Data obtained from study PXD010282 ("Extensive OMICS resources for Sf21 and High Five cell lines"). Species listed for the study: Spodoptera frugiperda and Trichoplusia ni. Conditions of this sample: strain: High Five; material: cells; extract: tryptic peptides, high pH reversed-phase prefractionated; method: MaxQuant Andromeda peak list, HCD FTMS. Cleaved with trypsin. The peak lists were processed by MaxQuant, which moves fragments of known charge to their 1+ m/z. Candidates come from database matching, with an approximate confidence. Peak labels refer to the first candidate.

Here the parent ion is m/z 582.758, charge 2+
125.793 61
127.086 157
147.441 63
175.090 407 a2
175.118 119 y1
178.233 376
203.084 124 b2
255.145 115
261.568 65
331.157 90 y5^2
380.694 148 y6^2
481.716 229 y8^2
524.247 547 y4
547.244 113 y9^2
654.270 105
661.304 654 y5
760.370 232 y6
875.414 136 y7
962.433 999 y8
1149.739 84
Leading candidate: AMSDVHGYER (confident, 99%)
Monoisotopic mass: 1163.5030 Da
Bond coverage: 7 of 9
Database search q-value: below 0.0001
Order not fixed by the main ion series: G7-E9